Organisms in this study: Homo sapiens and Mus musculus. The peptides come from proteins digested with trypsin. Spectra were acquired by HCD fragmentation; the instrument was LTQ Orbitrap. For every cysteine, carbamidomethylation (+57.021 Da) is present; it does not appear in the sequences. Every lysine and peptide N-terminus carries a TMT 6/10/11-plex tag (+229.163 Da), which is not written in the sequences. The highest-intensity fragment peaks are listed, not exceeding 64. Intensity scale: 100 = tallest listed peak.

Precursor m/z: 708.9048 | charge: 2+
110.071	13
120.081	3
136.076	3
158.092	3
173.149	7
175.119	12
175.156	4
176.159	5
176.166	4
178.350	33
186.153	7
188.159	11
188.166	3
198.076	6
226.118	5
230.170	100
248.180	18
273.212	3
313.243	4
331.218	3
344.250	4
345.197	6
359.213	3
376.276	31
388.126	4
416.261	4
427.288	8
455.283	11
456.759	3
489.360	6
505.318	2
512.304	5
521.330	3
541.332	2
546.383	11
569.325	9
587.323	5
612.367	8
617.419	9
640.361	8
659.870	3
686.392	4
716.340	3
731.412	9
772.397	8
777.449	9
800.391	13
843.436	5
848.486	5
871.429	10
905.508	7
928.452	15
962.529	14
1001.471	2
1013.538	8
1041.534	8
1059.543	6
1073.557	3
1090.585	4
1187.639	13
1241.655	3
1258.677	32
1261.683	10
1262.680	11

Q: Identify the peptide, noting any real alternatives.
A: PQGGACAGLK, probability 99%

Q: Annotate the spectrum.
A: 230.170 [cleaved tag], 376.276 [y1], 427.288 [a2], 455.283 [b2], 489.360 [y2], 512.304 [b3], 541.332 [a4], 546.383 [y3], 569.325 [b4], 612.367 [a5], 617.419 [y4], 640.361 [b5], 772.397 [a6], 777.449 [y5], 800.391 [b6], 843.436 [a7], 848.486 [y6], 871.429 [b7], 905.508 [y7], 928.452 [b8], 962.529 [y8], 1013.538 [a9], 1041.534 [b9], 1073.557 [y9-NH3], 1090.585 [y9]